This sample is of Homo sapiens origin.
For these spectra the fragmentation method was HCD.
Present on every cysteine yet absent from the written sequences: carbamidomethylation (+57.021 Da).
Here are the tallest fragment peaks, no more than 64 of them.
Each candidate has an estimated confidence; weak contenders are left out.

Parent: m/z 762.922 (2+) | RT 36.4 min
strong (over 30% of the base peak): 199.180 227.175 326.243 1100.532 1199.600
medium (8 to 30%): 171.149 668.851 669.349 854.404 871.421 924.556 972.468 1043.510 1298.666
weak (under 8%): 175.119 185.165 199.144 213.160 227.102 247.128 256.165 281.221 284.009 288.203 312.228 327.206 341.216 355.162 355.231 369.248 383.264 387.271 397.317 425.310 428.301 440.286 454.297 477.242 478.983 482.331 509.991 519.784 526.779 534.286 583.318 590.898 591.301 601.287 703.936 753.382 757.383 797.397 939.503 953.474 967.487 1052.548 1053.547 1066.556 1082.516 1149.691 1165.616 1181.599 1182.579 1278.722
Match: ILVVGATNRPQEID
Match confidence: confident, 99%
Modified residues: none | Share of listed intensity explained: 81% | Bonds covered: 9 of 13 | Protein: Fidgetin-like protein 1 (FIGNL1, Q6PIW4) | Residues: 539-552 | Organism: Homo sapiens | Observed mass: 1523.829 Da
Peak identities: 227.175 [b2], 1100.532 [y10], 326.243 [b3], 1199.600 [y11], 199.180 [a2], 972.468 [y8], 1298.666 [y12], 1043.510 [y9], 171.149 [int(VV-28)], 854.404 [y7-17], 924.556 [b9], 871.421 [y7], 601.287 [y5], 1082.516 [y10-18], 199.144 [int(VV)], 397.317 [a4], 355.162 [int(PQE)], 1278.722 [b12], 425.310 [b4], 1182.579 [y11-17], 312.228 [int(LVV)], 757.383 [y6], 247.128 [y2], 369.248 [int(LVVG)], 1181.599 [y11-18], 213.160 [int(LV)], 591.301 [y11-18(2+)], 256.165 [int(VVG)], 482.331 [b5], 185.165 [int(LV-28)]